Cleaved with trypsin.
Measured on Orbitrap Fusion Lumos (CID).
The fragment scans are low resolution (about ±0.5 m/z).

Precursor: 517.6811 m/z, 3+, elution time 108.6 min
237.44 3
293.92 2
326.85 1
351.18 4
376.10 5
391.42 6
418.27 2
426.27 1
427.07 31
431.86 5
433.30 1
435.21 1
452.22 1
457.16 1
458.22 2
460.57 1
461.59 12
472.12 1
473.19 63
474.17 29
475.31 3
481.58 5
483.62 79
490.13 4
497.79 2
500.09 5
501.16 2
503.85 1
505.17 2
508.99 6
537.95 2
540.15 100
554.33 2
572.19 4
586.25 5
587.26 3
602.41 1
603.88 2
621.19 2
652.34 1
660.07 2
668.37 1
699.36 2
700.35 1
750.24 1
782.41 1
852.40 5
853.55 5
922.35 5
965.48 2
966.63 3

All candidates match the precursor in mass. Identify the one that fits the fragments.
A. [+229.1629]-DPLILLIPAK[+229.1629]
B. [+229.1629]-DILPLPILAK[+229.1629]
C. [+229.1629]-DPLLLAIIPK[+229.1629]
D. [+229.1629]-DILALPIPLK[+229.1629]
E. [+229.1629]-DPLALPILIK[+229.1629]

The answer is C, [+229.1629]-DPLLLAIIPK[+229.1629].

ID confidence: secure
Marked peaks:
376.10 → y1
427.07 → b6^2+
473.19 → y2
483.62 → b7^2+
540.15 → b8^2+
586.25 → y3
587.26 → y3 M+1
603.88 → y9^2+
852.40 → b6
965.48 → b7